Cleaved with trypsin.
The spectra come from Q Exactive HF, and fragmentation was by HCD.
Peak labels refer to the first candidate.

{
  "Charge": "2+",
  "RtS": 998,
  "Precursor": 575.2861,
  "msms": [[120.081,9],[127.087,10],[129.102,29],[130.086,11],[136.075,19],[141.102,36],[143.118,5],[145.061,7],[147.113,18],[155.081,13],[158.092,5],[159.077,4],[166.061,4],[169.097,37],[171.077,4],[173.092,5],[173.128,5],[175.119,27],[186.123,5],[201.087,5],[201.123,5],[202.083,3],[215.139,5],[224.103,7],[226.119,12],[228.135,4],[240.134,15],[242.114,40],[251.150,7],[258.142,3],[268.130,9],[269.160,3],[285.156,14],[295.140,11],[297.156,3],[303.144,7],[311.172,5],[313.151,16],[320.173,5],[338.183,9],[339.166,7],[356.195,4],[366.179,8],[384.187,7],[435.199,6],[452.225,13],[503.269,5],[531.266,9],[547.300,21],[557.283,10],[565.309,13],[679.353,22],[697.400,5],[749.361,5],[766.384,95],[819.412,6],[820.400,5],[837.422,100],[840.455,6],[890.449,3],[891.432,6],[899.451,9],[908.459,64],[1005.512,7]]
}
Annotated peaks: 175.12 is y1; 338.18 is y2; 452.23 is y3; 565.31 is y4; 679.35 is y5; 766.38 is y6; 837.42 is y7; 908.46 is y8; 1005.51 is y9; 145.06 is b2; 242.11 is b3; 313.15 is b4; 384.19 is b5; 158.09 is y1-NH3; 320.17 is y2-H2O; 435.20 is y3-NH3; 547.30 is y4-H2O; 749.36 is y6-NH3; 819.41 is y7-H2O; 820.40 is y7-NH3; 890.45 is y8-H2O; 891.43 is y8-NH3; 224.10 is b3-H2O; 295.14 is b4-H2O; 366.18 is b5-H2O; 285.16 is a4; 356.20 is a5; 127.09 is internal GP-CO; 141.10 is internal PA-CO; 155.08 is internal GP; 159.08 is internal AS; 169.10 is internal PA; 202.08 is internal SN; 226.12 is internal GPA; 228.14 is internal NL; 240.13 is internal PAA; 297.16 is internal GPAA; 136.08 is imm(Y)
Assignment: SGPAASNLNYR [very high, 99%]
Molecular formula: C48H76N16O17
Monoisotopic mass: 1148.5574 Da
Share of listed intensity explained: 78%
Protein match: alpha-glucosidase (SI, A0A8V0X7U5)
Position in protein: 163-173
Protein's organism: Gallus gallus
Observed mass: 1148.558 Da
Cleavage: one end was not made by the enzyme